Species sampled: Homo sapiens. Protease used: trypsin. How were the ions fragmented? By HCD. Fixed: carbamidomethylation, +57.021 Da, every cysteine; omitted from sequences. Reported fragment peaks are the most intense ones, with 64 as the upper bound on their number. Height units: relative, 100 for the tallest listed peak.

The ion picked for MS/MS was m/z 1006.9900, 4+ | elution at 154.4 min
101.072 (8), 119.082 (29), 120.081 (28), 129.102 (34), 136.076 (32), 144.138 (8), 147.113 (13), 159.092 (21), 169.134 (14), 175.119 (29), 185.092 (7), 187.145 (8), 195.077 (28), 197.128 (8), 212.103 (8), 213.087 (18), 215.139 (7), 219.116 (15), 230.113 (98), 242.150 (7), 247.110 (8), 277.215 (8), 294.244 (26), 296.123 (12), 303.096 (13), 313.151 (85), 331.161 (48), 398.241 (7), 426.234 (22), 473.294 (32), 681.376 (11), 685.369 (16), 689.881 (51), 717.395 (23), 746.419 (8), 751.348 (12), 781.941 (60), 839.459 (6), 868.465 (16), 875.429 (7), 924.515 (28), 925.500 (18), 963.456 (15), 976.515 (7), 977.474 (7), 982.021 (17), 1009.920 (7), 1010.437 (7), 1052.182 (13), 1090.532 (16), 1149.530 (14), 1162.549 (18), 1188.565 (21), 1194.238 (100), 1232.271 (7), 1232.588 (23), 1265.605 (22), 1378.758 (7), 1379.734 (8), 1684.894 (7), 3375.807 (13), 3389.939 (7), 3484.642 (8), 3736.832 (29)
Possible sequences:
* TQTLPSEN(deam)SEESRVESTADDLGDALPGGAAVAAVPDAARR (likely)
* TQTLPSENSEESRVESTADDLGDALPGGAAVAAVPDAARR at M+1 (long shot)
Observed mass: 4023.931 Da
Labelled peaks, assuming the first: 101.07: Imm-Q, 169.13: internal-VP-CO, 175.12: y1, 185.09: internal-PS, 187.15: internal-TL-CO, 197.13: internal-VP, 212.10: b2-H2O, 213.09: b2-NH3, 215.14: internal-TL, 230.11: b2, 242.15: internal-AAV, 313.15: b3-H2O, 331.16: b3, 426.23: b4-H2O, 473.29: y4, 685.37: y6, 689.88: y15^2, 746.42: y16^2, 781.94: y17^2, 839.46: y18^2, 924.52: y20^2, 982.02: y21^2, 1232.27: y37^3, 1378.76: y15, 3484.64: y35